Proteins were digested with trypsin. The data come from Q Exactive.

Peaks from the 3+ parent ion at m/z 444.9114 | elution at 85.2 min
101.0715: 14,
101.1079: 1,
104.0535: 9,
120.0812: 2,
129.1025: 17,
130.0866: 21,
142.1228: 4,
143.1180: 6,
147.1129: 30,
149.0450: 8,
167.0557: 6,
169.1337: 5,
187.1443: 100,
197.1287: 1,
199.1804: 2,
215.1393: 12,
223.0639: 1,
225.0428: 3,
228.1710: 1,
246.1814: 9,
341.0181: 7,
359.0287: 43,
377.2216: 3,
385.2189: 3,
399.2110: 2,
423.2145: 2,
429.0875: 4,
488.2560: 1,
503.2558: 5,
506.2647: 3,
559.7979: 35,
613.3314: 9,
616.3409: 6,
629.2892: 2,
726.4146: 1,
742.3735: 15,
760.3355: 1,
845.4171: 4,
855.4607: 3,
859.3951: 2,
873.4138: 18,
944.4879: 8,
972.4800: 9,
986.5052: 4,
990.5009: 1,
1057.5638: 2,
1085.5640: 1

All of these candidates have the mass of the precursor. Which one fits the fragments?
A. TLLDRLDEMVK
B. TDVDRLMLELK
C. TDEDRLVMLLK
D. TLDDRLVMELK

Option A: TLLDRLDEMVK.

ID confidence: 99%
Annotated peaks:
101.1079  imm. K
104.0535  imm. M
129.1025  y1-H2O
130.0866  y1-NH3
147.1129  y1
187.1443  a2
197.1287  b2-H2O
215.1393  b2
228.1710  y2-H2O
246.1814  y2
377.2216  y3
385.2189  internal LDR
488.2560  y4-H2O
503.2558  y8++
506.2647  y4
559.7979  y9++
616.3409  y10++